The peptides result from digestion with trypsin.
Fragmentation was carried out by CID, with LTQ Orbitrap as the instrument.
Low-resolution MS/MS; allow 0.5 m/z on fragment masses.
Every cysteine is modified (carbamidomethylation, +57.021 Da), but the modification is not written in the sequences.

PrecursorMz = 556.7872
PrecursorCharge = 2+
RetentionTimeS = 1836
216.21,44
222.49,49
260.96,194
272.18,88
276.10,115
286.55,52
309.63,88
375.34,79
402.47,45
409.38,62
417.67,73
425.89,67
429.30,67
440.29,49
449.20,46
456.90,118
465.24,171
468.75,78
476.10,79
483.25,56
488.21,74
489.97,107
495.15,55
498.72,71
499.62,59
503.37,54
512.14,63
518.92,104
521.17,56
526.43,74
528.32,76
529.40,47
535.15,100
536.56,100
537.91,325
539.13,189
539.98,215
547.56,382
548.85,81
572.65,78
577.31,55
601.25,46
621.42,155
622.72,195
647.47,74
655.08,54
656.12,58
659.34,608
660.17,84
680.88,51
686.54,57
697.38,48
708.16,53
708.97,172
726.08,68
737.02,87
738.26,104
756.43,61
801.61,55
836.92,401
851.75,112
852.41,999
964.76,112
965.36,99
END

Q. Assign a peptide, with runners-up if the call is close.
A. FLSQFDVKE
Match probability: 0.98
Also possible: nothing close

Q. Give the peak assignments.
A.
| m/z | ion |
|---|---|
| 852.41 | y7 |
| 547.56 | precursor-H2O++ |
| 260.96 | b2 |
| 276.10 | y2 |
| 489.97 | y4 |
| 738.26 | b6 |
| 965.36 | y8 or b8 |
| 476.10 | b4 |

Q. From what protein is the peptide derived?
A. Phenylalanine--tRNA ligase alpha subunit (pheS, A0A2T5IKL1), residues 340 to 348.

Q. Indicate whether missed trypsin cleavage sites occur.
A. No cut occurred after K8, so the count is 1.

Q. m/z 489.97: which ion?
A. The annotation at m/z 489.97 is y4, which stands for the last 4 residues (DVKE), charge 1+.

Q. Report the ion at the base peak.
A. The ion at m/z 852.41 is y7, corresponding to the last 7 residues (SQFDVKE), charge 1+.